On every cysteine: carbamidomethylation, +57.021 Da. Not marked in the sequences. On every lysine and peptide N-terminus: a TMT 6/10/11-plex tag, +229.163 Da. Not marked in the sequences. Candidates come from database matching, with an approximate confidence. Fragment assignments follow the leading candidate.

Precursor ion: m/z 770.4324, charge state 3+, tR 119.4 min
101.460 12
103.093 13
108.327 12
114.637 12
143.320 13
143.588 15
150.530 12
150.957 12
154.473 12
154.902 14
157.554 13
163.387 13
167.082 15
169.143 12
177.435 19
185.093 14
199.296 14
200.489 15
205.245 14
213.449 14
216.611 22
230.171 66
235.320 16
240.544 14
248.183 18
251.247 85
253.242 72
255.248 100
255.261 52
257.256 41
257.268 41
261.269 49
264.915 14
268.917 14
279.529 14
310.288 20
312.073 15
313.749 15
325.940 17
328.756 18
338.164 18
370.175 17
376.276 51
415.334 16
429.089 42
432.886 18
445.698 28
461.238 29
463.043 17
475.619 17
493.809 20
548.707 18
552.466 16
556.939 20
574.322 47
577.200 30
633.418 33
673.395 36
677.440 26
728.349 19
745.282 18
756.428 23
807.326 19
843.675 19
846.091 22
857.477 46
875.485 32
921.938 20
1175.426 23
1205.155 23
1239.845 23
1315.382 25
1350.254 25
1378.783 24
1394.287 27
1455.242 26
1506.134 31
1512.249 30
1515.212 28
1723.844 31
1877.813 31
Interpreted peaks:
376.276	y(1) +K
677.440	y(4) +STI
461.238	b(2) +AC
574.322	b(3) +L
673.395	b(4) +V
875.485	b(6) +TT
756.428	b(5)-H2O
857.477	b(6)-H2O
230.171	intact tag
Top hit: ACLVTTITSSGPSQSTIK
Assignment confidence: 0.90
PTMs: only the fixed ones; Molecular formula: C93[13C]8H175N23[15N]2O33S; Matched intensity: 17%; Cleavages seen: 6 of 17; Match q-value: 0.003; Measured neutral mass: 2308.275 Da; Order not fixed by the main ion series: A1-C2, I7-Q14, S15-I17

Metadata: The biological source of the sample is Cyprinodon variegatus. Recorded for this sample: run type: fraction series; material: liver; sex: male; TMT mix: 5 ethinyl estradiol 100 ng/L pools and 5 solvent control (DMSO) pools; time: 7 days exposure. Digestion protease: trypsin. Acquired on LTQ Orbitrap Elite.